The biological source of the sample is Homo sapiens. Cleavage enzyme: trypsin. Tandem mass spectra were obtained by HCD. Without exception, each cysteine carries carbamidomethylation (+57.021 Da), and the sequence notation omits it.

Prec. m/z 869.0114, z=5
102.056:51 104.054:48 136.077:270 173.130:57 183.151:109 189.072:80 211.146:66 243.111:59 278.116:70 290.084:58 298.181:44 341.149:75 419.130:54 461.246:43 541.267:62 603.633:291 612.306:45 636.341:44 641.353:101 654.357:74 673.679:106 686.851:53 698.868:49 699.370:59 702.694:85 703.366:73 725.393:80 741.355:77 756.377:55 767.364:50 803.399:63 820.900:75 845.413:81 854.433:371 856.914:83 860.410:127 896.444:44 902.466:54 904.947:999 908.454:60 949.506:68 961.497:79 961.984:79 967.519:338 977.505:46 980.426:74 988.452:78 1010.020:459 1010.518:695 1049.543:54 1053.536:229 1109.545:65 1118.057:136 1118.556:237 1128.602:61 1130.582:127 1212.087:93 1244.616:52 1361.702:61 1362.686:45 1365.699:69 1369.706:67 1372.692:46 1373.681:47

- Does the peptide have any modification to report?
  The answer is no.

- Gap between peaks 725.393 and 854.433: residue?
  That is a gap of 129.040, so it matches glutamate (E) (residue mass 129.043).

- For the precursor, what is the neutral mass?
  The m/z less the proton mass (1.00728), all multiplied by 5, is 4340.021 Da.

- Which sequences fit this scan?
  IPQDSIAEIYNQCEEQGMESPLPAEDDNAIREHLCIR 95%

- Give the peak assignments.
  641.353 y10(2+), 698.868 y11(2+), 756.377 y12(2+), 820.900 y13(2+), 904.947 y15(2+), 603.633 y15(3+), 961.497 y16(2+), 1010.020 y17(2+), 673.679 y17(3+), 1053.536 y18(2+), 702.694 y18(3+), 1118.057 y19(2+), 1212.087 y21(2+), 211.146 b2, 541.267 b5, 654.357 b6, 725.393 b7, 854.433 b8, 967.519 b9, 1130.582 b10, 1244.616 b11, 1372.692 b12, 896.444 y15-NH3(2+), 1109.545 y19-NH3(2+), 636.341 b6-H2O, 949.506 b9-H2O, 183.151 a2, 189.072 int(GM), 243.111 int(NQ), 278.116 int(YN), 290.084 int(CE), 298.181 int(SPL), 341.149 int(PQD), 419.130 int(CEE), 612.306 int(PQDSIA), 102.056 imm(E), 104.054 imm(M), 136.077 imm(Y), 699.370 y11(2+) M+1, 1010.518 y17(2+) M+1, 1118.556 y19(2+) M+1

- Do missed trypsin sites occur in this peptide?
  Yes, 1; the enzyme did not cut after R31.

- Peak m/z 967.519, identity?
  At m/z 967.519 the ion is b9, which denotes the first 9 residues (IPQDSIAEI), charge 1+.